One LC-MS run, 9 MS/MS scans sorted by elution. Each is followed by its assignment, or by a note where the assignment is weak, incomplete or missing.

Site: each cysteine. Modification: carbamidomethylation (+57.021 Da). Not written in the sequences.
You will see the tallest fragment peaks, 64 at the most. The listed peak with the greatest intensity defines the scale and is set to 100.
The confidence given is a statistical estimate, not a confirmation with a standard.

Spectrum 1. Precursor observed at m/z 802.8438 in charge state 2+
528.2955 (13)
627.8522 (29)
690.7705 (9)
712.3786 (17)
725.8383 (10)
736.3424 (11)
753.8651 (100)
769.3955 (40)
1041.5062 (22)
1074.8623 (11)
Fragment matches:
ion	m/z
y5	528.2955
y7 +PS	712.3786
y8 +G	769.3955
y11 +GSQ	1041.5062
p-H3PO4^2	753.8651
Best match: GPGGS(+79.97)QGSQGPSPQGAR
Chance of being right: 90%
Other possibilities: n/a
Cleavages seen: 4 of 16

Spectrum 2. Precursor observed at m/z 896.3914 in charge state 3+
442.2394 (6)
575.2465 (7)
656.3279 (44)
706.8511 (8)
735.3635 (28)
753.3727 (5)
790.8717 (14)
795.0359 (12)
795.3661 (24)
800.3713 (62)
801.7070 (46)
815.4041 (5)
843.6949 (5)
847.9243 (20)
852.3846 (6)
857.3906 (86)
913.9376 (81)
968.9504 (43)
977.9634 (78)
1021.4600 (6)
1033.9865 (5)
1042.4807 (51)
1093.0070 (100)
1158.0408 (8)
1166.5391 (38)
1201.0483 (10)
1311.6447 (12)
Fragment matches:
ion	m/z
y4	442.2394
y8	815.4041
y12	1311.6447
y12^2	656.3279
y13^2 +T	706.8511
y14^2 +G	735.3635
y16^2 +DE	857.3906
y17^2 +L	913.9376
y18^2 +Q	977.9634
y19^2 +E	1042.4807
y20^2 +T	1093.0070
y21^2 +F	1166.5391
y15-H2O^2	790.8717
y18-H2O^2	968.9504
y19-NH3^2	1033.9865
y21-NH3^2	1158.0408
y22-H2O^2	1201.0483
Best match: TS(+79.97)SFTEQLDEGTPNRENASTHASK
Chance of being right: 30%
Other possibilities: TSS(+79.97)FTEQLDEGTPNRENASTHASK (confidence 30%); T(+79.97)SSFTEQLDEGTPNRENASTHASK (confidence 30%)

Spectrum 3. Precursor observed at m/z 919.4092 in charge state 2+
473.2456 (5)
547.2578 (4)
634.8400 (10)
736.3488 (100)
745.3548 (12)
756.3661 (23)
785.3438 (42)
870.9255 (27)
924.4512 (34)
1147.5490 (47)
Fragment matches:
ion	m/z
y5	473.2456
y8 +PGE	756.3661
y10 +PA	924.4512
y13-H3PO4	1147.5490
Best match: TPAPPEPGS(+79.97)PAPGEGPSGR
Chance of being right: 60%
Other possibilities: n/a

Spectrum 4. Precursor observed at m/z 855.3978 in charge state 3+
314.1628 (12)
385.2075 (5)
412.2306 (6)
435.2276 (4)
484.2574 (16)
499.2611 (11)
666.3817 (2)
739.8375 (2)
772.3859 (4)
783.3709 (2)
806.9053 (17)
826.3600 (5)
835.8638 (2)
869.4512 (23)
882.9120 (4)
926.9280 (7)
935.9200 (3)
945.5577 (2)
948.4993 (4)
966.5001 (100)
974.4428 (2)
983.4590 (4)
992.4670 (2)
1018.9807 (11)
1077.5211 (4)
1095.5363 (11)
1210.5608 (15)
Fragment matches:
ion	m/z
y4	412.2306
y5 +S	499.2611
y8 +SSV	772.3859
y9 +P	869.4512
y9^2	435.2276
y10 +P	966.5001
y11 +E	1095.5363
y12 +D	1210.5608
y10-H2O	948.4993
y11-H2O	1077.5211
y17-NH3^2	835.8638
b7-H3PO4	666.3817
int(AELA)	385.2075
Best match: VAELALS(+79.97)LSSTSDDEPPSSVSHGAK
Chance of being right: 20%
Other possibilities: VAELALSLS(+79.97)STSDDEPPSSVSHGAK (confidence 20%); VAELALSLSS(+79.97)TSDDEPPSSVSHGAK (confidence 20%); VAELALSLSST(+79.97)SDDEPPSSVSHGAK (confidence 10%)

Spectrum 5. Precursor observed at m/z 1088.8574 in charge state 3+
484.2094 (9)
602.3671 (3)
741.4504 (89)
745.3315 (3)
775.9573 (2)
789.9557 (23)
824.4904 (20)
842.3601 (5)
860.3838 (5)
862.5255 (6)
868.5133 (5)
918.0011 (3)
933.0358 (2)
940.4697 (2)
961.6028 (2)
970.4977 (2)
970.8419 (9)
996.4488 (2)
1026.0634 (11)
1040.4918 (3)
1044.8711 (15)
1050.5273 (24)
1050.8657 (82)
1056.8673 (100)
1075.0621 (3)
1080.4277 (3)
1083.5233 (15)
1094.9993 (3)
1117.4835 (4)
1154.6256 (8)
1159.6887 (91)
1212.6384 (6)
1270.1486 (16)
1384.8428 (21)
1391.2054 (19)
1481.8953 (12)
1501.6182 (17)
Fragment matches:
ion	m/z
y6	602.3671
y8 +FI	862.5255
y9 +V	961.6028
y11 +PT	1159.6887
y13 +PK	1384.8428
y14 +P	1481.8953
y14^2	741.4504
b6	745.3315
b7 +D	860.3838
b9 +QE	1117.4835
y15-H3PO4^2	775.9573
y16-H3PO4^2	824.4904
b4-H2O	484.2094
b7-H2O	842.3601
b12-H2O	1501.6182
Best match: EEKDKDDQEWESPS(+79.97)PPKPTVFISGVIAR
Chance of being right: 90%
Other possibilities: n/a
Cleavages seen: 9 of 27

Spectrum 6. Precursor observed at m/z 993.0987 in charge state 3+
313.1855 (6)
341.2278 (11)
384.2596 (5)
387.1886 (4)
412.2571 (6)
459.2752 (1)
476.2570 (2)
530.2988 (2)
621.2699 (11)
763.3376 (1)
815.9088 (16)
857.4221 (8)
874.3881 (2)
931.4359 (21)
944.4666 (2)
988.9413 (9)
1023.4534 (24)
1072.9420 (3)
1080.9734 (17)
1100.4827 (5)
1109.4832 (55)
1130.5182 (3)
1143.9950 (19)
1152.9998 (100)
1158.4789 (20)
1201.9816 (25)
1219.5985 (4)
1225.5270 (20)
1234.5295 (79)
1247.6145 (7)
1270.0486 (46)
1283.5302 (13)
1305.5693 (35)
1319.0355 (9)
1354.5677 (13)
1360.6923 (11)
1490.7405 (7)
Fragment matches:
ion	m/z
y5	621.2699
y10	1247.6145
y11 +L	1360.6923
y15^2	931.4359
y16^2 +D	988.9413
y19^2 +GDS(+79.97)	1158.4789
y20^2 +S	1201.9816
y21^2 +Y	1283.5302
y22^2 +A	1319.0355
y23^2 +A	1354.5677
b5	412.2571
y3-H2O	387.1886
y9-H2O	1130.5182
y17-H3PO4^2	1023.4534
y18-H3PO4^2	1080.9734
y19-H3PO4^2	1109.4832
y20-H3PO4^2	1152.9998
y21-H3PO4^2	1234.5295
y22-H3PO4^2	1270.0486
y23-H3PO4^2	1305.5693
a5	384.2596
Best match: GLVAAYSGDS(+79.97)DNEEELVERLESEEEK
Chance of being right: 90%
Other possibilities: n/a
Cleavages seen: 10 of 25

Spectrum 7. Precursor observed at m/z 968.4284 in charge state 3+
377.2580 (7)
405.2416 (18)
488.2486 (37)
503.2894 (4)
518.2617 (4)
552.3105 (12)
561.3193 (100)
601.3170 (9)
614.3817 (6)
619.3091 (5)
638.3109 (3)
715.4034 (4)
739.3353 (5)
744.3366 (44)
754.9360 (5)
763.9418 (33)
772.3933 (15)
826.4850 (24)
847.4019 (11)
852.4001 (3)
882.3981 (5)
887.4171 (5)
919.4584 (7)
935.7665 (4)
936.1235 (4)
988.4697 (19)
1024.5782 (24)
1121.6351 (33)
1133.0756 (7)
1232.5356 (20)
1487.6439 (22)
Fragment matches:
ion	m/z
y4	488.2486
y7 +GNL	772.3933
y8 +D	887.4171
y9 +T	988.4697
y11 +DE	1232.5356
y14 +PSA	1487.6439
y14^2	744.3366
p-H3PO4^3	935.7665
Best match: LLDLS(+79.97)DSTSVASFPSADETDGNLPESR
Chance of being right: 15%
Other possibilities: LLDLSDSTSVAS(+79.97)FPSADETDGNLPESR (confidence 10%); LLDLSDS(+79.97)TSVASFPSADETDGNLPESR (confidence 10%); LLDLSDSTS(+79.97)VASFPSADETDGNLPESR (confidence 10%)

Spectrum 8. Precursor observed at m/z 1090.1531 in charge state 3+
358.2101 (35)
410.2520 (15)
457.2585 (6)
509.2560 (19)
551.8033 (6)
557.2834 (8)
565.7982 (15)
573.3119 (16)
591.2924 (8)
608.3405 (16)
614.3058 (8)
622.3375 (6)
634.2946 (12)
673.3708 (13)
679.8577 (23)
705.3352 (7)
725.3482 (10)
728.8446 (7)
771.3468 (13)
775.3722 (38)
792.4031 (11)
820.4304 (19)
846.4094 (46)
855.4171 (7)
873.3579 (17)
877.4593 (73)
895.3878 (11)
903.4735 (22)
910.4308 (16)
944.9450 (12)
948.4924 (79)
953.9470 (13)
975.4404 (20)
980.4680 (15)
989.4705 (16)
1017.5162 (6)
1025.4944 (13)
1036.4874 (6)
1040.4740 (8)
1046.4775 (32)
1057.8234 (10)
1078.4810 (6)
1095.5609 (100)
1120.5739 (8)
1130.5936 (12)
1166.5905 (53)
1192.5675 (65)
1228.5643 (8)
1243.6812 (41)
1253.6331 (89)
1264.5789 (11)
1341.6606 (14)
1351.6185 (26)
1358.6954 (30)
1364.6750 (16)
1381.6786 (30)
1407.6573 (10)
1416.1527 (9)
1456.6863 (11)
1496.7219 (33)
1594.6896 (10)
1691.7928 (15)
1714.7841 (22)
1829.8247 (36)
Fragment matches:
ion	m/z
y3 +NPK	358.2101
y6 +S(+79.97)FV	771.3468
y8 +GF	975.4404
y9 +A	1046.4775
y11 +AF	1264.5789
y12 +S	1351.6185
y14 +DQ	1594.6896
b7	873.3579
b10 +KNL	1228.5643
b11 +I	1341.6606
b12 +D	1456.6863
b12^2	728.8446
b15^2 +SMD	895.3878
y6-H3PO4	673.3708
y7-H3PO4	820.4304
y8-H3PO4	877.4593
y9-H3PO4	948.4924
y10-H3PO4	1095.5609
y11-H3PO4	1166.5905
y12-H3PO4	1253.6331
y13-H3PO4	1381.6786
y14-H3PO4	1496.7219
y16-H3PO4	1714.7841
y17-H3PO4	1829.8247
b4-H3PO4	410.2520
b5-H3PO4	573.3119
b7-H3PO4	775.3722
b8-H3PO4	903.4735
b9-H3PO4	1017.5162
b9-H3PO4^2	509.2560
b10-H3PO4	1130.5936
b10-H3PO4^2	565.7982
b11-H3PO4	1243.6812
b11-H3PO4^2	622.3375
b12-H3PO4	1358.6954
b12-H3PO4^2	679.8577
b15-H3PO4	1691.7928
b15-H3PO4^2	846.4094
b16-H3PO4^2	910.4308
b17-H3PO4^2	953.9470
b18-H3PO4^2	989.4705
Best match: ARLS(+79.97)YSDKNLIDSMDQSAFAGFS(+79.97)FVNPK
Chance of being right: 95%
Other possibilities: n/a
Cleavages seen: 12 of 27

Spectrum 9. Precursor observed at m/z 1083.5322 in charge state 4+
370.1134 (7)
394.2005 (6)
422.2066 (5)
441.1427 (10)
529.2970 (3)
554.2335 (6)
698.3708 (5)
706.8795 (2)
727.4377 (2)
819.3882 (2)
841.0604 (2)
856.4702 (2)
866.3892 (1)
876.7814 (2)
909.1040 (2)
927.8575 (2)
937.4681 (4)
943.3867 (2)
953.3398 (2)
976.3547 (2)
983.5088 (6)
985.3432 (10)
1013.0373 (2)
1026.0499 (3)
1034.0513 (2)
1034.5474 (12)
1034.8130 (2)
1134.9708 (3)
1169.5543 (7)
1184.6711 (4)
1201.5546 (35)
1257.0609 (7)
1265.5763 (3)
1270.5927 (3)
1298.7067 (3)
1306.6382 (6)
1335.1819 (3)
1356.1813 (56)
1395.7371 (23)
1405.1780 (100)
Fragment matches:
ion	m/z
y5	529.2970
y7 +VV	727.4377
y8 +E	856.4702
y11 +SLQ	1184.6711
y12 +N	1298.7067
y13 +P	1395.7371
y13^2	698.3708
b9	943.3867
b35^3	1306.6382
Best match: S(+79.97)HSVGGPLQNIDFTQRPFHGIS(+79.97)TVSLPNSLQEVVDPLGK
Chance of being right: 15%
Other possibilities: S(+79.97)HSVGGPLQNIDFTQRPFHGISTVS(+79.97)LPNSLQEVVDPLGK (confidence 10%); S(+79.97)HSVGGPLQNIDFTQRPFHGIST(+79.97)VSLPNSLQEVVDPLGK (confidence 10%); S(+79.97)HSVGGPLQNIDFT(+79.97)QRPFHGISTVSLPNSLQEVVDPLGK (confidence 5%)

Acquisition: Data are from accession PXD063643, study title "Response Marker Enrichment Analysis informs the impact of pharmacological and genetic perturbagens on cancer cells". organism=Homo sapiens. This study builds and validates an enrichment method, Response Marker Enrichment Analysis, for inferring the effects of drugs on cancer cells from proteomics data. In this phosphoproteomics set, three acute myeloid leukaemia cell lines (P31/FUJ, MV4-11, HL-60) were treated with cytarabine for 2, 6 or 24 hours or left as controls, in triplicate, to build compound activity marker signatures. Recorded for this sample: strain: HL-60; material: acute myeloid leukaemia cell line cells; health: acute myeloid leukaemia; treatment: cytarabine; dose: 2 µM; time: 2 h; extract: phosphopeptide enrichment (TiO2). Digestion was done with trypsin. The peptides were measured on Q Exactive.